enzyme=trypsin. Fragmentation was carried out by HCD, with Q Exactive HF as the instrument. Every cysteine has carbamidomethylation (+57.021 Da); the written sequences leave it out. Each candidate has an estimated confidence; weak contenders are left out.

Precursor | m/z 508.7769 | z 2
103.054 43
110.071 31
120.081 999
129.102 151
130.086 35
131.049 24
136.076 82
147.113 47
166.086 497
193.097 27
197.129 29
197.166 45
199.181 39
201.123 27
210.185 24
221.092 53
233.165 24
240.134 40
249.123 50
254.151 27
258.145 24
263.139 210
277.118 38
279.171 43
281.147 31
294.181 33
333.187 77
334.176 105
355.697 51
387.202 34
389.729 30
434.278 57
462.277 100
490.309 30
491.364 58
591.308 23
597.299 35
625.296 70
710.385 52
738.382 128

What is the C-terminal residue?
Phenylalanine, F.

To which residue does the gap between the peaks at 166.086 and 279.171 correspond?
The interval measures 113.085 and matches leucine or isoleucine (L/I), residue mass 113.084.

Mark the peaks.
166.086 -> y1, 279.171 -> y2, 277.118 -> b2, 625.296 -> b5, 738.382 -> b6, 387.202 -> b3-H2O, 249.123 -> a2, 710.385 -> a6, 193.097 -> GY-CO internal, 221.092 -> GY internal, 240.134 -> EK-H2O internal, 258.145 -> EK internal, 334.176 -> GYL internal, 120.081 -> immonium F, 136.076 -> immonium Y

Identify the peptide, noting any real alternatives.
FEKGYLIF (confidence 95%)

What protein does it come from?
NACHT, LRR and PYD domains-containing protein 3 (Nlrp3, Q8R4B8), residues 566 to 573.